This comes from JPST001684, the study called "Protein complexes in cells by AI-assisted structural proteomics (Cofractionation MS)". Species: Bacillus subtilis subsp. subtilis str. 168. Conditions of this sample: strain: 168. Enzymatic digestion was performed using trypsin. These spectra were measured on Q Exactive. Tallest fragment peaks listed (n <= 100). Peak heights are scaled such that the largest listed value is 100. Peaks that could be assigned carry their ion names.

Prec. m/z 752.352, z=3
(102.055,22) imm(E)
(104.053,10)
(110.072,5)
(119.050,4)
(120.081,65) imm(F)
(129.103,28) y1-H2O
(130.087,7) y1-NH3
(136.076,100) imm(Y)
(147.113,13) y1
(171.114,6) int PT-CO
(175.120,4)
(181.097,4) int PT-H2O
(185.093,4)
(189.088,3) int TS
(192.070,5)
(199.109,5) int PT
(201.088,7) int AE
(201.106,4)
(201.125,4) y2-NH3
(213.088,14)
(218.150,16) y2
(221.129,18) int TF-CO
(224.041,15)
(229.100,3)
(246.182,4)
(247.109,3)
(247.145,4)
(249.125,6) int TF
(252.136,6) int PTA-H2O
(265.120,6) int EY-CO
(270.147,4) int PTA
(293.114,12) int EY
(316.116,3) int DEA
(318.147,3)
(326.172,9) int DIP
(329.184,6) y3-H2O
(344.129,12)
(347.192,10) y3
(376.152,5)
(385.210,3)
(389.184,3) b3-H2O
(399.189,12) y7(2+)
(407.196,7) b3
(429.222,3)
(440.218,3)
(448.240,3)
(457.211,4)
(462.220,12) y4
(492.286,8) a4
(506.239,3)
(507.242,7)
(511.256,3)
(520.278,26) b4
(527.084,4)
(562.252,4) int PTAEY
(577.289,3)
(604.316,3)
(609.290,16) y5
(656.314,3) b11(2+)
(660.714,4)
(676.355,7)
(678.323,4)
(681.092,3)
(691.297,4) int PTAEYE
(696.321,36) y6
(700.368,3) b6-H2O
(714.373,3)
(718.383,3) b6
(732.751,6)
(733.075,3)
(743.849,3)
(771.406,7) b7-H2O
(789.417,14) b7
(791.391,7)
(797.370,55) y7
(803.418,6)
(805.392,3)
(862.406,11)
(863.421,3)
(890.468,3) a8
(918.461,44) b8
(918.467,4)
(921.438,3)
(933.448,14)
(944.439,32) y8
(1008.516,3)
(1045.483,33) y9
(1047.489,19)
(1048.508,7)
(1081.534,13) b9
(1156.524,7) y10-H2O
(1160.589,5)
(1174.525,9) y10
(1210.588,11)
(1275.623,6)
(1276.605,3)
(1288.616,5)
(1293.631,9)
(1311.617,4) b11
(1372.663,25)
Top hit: KYDIPTAEYETFTSFDEAK, probability 99%
Modified residues: none; Elemental formula: C103H147N21O36; Monoisotopic mass: 2254.0318 Da; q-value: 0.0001; From protein: Phosphoribosylamine--glycine ligase (purD, P12039)